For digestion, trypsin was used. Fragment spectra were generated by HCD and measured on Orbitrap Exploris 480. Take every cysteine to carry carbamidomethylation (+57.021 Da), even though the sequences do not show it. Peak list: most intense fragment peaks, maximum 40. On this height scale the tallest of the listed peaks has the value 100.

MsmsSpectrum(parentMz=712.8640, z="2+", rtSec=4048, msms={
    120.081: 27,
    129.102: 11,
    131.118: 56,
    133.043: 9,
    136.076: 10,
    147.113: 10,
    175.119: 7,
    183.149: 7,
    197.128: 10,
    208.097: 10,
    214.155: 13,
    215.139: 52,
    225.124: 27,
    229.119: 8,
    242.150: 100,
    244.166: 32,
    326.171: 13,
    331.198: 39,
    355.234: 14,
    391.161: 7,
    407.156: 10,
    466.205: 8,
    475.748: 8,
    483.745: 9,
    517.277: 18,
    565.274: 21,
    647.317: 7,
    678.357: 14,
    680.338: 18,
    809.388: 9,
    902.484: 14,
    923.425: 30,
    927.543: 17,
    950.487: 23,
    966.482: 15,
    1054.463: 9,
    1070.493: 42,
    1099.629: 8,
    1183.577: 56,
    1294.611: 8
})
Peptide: LQLFNEYWSPK
Chance of being right: 0.99
Modified residues: none
Elemental formula: C69H97N15O18
Calculated monoisotopic mass: 1423.7136 Da
Mass error: -0.1 ppm
Bond coverage: 9 of 10
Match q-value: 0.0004
Neutral mass: 1423.713 Da
Peak labels: [(120.081, "Imm-F"), (129.102, "y1-18"), (136.076, "Imm-Y"), (147.113, "y1"), (214.155, "a2"), (225.124, "b2-17"), (242.150, "b2"), (244.166, "y2"), (331.198, "y3"), (355.234, "b3"), (391.161, "internal FNE"), (407.156, "internal NEY"), (517.277, "y4"), (647.317, "y10-18^2"), (680.338, "y5"), (809.388, "y6"), (923.425, "y7"), (1070.493, "y8"), (1183.577, "y9"), (1294.611, "y10-17")]
Looks chimeric with: HAGAEVICTDVGM(+15.99)AFPLDPPELMAHR (4+), giving y1 175.119, b5 466.205, b6 565.274, b7 678.357, y8 950.487, b10 1054.463